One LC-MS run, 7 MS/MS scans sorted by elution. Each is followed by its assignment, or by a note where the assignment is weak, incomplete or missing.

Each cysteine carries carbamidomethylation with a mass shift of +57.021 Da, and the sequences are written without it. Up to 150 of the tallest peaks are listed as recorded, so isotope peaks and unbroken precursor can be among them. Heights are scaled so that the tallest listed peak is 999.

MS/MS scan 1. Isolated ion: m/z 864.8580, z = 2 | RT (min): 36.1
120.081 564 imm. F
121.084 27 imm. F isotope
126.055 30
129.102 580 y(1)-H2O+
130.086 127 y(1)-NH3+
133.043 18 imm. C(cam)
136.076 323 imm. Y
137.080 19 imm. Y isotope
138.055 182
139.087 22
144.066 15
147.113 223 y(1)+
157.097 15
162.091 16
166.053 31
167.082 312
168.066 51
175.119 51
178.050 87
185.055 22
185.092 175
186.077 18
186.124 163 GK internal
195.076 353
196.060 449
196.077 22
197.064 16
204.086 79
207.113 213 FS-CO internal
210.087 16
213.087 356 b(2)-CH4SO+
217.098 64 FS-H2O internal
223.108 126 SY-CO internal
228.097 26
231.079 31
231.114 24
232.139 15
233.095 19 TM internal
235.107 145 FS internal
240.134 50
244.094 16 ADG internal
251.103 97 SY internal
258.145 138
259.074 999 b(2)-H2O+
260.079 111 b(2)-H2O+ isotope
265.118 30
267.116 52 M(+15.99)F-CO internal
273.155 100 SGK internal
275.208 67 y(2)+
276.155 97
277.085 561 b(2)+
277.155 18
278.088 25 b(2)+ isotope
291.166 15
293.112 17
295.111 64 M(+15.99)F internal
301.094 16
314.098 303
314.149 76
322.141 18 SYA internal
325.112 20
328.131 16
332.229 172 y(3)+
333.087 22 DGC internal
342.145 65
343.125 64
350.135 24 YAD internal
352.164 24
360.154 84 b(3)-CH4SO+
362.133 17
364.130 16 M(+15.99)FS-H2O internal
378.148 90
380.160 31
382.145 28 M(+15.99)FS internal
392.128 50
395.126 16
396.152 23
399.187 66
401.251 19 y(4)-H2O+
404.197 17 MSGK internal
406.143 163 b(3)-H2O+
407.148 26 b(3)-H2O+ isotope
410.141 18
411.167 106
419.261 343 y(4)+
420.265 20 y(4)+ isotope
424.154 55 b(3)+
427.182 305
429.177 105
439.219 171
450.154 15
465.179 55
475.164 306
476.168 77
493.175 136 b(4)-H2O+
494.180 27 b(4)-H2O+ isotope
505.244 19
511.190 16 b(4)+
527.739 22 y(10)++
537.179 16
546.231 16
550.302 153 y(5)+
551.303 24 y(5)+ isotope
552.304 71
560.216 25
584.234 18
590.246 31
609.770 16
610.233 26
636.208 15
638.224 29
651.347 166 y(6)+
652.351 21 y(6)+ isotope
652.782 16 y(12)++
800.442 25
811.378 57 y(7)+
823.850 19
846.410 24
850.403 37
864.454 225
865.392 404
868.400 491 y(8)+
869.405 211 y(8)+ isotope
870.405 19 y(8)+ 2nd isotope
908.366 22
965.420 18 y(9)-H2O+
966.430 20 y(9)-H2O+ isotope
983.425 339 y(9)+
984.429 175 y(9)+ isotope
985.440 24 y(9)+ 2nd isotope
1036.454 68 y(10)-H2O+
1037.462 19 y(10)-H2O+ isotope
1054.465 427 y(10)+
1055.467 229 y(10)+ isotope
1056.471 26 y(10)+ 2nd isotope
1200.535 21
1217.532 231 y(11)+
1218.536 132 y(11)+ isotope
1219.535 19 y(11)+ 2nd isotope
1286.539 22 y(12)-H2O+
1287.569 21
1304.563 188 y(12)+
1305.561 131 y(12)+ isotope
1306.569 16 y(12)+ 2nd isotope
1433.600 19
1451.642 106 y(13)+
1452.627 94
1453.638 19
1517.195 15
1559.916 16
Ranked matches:
  EM(+15.99)FSYADGCTMSGKK as its M+1 isotope [99%]
Backbone bonds with an ion: 13 of 14

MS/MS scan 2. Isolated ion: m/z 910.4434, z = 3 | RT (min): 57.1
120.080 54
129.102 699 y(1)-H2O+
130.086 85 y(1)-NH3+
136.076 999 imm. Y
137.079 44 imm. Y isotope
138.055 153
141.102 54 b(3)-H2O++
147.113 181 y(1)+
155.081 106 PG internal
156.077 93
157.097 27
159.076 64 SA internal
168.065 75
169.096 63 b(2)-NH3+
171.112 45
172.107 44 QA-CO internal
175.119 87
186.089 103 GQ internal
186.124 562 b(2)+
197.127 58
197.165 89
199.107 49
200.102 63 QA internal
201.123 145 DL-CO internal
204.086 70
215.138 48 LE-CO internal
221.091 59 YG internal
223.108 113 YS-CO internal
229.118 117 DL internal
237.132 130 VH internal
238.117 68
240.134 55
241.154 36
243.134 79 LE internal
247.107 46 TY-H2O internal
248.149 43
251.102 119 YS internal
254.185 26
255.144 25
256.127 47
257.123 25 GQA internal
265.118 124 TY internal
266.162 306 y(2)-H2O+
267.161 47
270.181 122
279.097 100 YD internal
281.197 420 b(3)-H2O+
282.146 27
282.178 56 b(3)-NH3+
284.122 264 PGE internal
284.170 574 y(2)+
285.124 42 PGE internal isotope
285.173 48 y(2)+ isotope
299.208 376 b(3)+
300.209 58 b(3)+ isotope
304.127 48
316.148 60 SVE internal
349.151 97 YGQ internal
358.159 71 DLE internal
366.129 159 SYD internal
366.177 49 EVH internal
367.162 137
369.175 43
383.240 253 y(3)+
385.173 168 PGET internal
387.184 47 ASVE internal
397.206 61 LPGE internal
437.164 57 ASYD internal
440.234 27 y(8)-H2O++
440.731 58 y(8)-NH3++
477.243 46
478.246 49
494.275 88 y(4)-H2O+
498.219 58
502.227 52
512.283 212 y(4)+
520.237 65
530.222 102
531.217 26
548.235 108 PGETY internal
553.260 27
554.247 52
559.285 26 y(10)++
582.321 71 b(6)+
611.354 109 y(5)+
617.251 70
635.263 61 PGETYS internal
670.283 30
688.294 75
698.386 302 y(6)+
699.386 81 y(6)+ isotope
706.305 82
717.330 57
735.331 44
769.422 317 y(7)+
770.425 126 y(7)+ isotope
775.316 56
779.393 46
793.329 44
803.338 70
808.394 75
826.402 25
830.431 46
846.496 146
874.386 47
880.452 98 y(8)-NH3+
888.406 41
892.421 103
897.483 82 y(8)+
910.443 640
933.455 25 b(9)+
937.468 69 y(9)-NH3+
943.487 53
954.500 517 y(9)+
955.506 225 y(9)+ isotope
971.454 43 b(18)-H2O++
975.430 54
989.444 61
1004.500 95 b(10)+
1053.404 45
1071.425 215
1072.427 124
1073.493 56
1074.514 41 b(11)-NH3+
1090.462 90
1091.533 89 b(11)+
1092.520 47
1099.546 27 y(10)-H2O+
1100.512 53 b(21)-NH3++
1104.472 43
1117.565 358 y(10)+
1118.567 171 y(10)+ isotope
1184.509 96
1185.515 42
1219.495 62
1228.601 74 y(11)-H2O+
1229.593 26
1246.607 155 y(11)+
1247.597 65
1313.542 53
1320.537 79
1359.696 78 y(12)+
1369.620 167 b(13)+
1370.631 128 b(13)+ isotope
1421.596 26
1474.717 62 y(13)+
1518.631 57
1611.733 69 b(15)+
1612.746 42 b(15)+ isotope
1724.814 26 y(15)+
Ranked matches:
  GKLPGETYSASYDLEYGQASVEVHK as its M+1 isotope [99%]
Backbone bonds with an ion: 19 of 24

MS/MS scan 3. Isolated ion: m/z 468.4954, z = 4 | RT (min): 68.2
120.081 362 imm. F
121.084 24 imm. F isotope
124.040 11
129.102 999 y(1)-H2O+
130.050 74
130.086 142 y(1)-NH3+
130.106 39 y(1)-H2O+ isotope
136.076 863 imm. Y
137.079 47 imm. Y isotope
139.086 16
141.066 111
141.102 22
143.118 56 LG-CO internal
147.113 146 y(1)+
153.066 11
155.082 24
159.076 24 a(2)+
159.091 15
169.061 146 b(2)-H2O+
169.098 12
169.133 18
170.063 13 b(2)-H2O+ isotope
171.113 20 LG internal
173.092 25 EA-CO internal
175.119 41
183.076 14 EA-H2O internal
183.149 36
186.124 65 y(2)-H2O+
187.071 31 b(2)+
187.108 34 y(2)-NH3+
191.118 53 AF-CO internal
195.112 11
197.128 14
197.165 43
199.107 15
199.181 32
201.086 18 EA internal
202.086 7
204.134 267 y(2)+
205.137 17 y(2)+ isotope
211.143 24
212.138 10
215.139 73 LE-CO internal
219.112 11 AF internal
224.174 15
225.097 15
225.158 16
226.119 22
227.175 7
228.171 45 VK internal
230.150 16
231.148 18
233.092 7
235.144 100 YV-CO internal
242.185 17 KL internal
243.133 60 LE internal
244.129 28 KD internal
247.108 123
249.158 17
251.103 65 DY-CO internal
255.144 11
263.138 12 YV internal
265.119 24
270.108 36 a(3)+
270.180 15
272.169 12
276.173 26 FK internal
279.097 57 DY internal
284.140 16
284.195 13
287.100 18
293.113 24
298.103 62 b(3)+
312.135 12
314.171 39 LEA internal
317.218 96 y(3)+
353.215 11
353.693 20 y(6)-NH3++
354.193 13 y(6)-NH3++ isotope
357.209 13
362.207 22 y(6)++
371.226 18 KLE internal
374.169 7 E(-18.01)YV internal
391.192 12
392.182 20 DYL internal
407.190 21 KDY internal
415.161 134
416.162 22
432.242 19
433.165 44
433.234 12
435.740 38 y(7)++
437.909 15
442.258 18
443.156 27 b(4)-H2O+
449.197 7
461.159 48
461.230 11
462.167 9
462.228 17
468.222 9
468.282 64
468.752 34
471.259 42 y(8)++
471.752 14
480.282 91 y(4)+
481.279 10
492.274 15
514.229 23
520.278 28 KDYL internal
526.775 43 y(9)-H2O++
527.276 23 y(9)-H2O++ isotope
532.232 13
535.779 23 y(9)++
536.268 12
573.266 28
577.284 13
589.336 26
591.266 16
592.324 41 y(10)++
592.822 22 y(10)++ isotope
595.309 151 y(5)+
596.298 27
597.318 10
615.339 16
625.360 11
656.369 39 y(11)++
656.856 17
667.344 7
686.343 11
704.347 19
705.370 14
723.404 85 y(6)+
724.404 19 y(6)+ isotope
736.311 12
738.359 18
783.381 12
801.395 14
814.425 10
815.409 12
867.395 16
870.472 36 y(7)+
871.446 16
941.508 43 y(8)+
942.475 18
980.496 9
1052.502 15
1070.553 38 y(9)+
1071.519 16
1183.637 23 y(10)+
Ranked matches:
  EGE(-18.01)YVKLEAFKDYLGK [80%]
  E(-18.01)GEYVKLEAFKDYLGK [5%]
Localization is not certain.

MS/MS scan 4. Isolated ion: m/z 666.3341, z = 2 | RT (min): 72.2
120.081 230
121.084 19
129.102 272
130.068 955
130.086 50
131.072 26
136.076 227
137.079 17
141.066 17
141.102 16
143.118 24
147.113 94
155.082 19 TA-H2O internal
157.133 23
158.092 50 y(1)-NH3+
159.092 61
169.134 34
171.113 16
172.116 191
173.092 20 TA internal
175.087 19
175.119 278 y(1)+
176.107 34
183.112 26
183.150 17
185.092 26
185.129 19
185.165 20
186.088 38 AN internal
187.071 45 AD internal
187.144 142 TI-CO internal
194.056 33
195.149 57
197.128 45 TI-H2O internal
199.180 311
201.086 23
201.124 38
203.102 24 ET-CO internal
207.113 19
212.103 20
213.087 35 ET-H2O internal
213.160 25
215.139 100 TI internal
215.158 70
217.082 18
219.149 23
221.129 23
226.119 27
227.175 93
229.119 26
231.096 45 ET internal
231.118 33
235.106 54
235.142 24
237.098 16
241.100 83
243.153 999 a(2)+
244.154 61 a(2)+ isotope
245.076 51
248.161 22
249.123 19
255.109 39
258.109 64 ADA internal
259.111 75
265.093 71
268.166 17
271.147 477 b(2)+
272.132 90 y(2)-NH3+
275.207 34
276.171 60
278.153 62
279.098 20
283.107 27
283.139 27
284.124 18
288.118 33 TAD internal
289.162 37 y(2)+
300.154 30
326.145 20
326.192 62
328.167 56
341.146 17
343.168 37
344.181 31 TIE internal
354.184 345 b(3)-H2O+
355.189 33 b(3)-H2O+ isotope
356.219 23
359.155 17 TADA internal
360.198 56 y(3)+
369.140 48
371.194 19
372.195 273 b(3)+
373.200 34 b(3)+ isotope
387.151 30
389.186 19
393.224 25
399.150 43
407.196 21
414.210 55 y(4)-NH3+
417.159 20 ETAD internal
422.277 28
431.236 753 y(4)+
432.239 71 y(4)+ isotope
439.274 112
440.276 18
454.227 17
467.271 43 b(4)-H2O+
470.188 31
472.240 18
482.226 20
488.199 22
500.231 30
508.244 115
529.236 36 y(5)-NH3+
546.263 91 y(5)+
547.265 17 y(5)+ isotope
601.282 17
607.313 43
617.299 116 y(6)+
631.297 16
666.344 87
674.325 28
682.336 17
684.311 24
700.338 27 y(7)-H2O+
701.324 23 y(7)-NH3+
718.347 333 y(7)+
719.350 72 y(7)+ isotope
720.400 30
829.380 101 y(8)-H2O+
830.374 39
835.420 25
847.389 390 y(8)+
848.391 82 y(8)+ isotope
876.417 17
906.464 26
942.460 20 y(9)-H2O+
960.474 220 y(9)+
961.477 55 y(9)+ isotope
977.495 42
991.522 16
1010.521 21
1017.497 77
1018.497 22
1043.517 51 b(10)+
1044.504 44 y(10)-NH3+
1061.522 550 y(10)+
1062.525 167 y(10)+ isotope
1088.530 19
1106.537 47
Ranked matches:
  (+26.02)-IMTIETADAANR [85%]
Backbone bonds with an ion: 10 of 11

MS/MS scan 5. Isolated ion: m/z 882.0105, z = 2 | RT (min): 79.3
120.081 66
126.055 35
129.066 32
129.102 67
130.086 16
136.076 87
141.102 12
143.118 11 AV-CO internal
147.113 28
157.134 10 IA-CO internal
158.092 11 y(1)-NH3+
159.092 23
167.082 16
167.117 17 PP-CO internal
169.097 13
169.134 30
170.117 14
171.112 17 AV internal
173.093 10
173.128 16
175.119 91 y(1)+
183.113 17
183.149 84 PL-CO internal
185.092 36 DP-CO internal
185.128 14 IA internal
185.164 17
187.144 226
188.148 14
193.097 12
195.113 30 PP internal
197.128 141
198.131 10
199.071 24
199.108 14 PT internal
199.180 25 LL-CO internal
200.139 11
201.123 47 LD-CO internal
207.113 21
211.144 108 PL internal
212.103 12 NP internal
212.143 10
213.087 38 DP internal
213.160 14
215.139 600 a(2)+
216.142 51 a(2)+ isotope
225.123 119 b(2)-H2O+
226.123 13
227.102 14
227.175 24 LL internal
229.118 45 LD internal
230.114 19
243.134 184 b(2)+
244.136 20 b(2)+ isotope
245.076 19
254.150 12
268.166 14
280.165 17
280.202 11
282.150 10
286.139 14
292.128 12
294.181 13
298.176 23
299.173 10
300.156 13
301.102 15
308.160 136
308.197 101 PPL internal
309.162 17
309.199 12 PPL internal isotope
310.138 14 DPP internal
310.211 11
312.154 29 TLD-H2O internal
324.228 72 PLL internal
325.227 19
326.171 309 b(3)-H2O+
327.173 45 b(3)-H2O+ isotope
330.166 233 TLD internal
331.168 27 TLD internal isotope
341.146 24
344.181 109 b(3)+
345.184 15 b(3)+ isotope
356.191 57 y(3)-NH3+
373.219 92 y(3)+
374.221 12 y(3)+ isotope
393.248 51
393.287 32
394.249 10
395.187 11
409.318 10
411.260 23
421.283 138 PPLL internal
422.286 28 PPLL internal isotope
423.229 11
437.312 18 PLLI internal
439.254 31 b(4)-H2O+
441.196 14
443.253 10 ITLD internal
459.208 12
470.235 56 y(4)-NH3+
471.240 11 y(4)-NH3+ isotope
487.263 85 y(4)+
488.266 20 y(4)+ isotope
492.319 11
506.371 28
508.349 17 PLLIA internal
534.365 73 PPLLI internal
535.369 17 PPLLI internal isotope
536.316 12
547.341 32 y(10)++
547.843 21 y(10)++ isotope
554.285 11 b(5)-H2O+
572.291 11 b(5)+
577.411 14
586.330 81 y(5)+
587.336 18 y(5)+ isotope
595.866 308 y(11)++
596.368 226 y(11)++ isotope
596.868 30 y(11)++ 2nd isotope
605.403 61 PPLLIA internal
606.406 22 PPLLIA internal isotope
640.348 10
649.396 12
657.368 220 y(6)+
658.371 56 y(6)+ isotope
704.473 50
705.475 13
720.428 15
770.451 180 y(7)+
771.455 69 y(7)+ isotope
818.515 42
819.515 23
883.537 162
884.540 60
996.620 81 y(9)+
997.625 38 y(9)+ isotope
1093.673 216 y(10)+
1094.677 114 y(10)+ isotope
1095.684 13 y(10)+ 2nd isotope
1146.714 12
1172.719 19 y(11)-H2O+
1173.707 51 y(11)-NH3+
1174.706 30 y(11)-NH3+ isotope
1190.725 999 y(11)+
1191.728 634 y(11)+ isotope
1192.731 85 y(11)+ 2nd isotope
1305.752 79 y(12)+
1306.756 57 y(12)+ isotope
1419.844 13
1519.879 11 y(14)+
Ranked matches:
  EITLDPPLLIAVNPTR as its M+1 isotope [99%]
Backbone bonds with an ion: 12 of 15

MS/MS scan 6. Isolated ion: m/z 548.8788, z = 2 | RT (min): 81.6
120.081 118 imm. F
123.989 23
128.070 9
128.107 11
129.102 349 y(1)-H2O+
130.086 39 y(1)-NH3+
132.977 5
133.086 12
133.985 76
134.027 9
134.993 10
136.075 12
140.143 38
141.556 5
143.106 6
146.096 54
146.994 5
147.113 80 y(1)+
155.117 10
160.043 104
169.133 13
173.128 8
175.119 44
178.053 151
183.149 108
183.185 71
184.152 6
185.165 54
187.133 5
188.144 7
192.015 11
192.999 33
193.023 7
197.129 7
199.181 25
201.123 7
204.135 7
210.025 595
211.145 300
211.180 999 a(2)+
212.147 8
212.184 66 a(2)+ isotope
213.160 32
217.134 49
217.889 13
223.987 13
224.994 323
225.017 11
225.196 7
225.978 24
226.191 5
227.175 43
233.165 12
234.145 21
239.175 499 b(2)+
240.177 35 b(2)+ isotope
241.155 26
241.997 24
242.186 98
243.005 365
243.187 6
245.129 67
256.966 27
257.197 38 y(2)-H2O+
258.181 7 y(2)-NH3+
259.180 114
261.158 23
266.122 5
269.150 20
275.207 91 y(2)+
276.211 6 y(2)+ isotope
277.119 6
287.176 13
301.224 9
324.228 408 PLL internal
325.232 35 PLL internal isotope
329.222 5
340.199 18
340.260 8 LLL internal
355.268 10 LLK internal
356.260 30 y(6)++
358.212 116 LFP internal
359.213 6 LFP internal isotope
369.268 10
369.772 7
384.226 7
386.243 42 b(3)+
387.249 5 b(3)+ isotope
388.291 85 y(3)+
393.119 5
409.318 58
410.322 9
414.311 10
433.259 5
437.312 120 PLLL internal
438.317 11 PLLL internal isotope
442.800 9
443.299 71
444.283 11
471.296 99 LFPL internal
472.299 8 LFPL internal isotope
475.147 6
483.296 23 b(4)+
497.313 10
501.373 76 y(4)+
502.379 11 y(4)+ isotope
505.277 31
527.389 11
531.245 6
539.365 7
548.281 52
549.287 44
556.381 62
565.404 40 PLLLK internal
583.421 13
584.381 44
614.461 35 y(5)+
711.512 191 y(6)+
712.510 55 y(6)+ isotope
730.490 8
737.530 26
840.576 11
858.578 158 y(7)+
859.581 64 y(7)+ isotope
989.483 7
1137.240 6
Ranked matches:
  (+26.02)-VLFPLLLKK [80%]

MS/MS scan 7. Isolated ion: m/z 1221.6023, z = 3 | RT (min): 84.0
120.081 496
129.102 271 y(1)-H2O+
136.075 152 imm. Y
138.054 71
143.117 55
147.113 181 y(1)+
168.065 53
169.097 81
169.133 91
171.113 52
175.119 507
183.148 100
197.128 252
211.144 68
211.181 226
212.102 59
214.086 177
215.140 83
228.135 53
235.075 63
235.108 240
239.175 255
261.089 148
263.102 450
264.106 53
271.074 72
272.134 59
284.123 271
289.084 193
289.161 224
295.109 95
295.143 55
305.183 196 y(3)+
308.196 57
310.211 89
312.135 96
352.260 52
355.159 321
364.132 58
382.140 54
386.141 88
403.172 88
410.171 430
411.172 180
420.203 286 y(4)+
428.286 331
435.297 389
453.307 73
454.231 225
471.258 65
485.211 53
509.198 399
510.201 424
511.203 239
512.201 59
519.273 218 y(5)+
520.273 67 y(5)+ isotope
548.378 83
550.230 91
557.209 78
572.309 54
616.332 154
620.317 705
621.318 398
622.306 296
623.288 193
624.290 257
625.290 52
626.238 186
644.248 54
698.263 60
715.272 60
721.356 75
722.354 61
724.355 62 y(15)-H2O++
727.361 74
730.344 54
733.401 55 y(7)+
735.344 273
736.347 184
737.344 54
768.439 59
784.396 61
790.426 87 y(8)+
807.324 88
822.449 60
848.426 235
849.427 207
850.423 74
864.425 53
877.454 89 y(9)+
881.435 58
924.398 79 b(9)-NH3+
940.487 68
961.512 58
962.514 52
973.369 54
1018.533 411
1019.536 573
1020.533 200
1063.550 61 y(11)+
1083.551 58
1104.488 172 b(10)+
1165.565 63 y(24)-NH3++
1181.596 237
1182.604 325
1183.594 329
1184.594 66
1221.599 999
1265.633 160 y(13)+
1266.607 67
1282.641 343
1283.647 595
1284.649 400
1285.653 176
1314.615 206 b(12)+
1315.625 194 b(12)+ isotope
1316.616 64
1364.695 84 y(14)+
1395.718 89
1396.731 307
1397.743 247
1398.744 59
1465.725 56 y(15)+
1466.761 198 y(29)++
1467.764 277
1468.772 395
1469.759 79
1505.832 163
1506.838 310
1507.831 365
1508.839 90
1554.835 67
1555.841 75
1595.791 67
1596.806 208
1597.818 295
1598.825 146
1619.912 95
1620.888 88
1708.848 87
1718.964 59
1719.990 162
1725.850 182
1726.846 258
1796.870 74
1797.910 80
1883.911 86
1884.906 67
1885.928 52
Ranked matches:
  SASEPEKDPYPIPADAVSVEITVSDSVSGTLVDGTK as its M+2 isotope [90%]
Backbone bonds with an ion: 14 of 35

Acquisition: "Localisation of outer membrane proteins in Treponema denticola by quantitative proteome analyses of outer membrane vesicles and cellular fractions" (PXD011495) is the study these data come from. The sample was taken from Treponema denticola ATCC 35405. Recorded for this sample: strain: ATCC 35405. Digestion protease: trypsin. Data were collected on Q Exactive.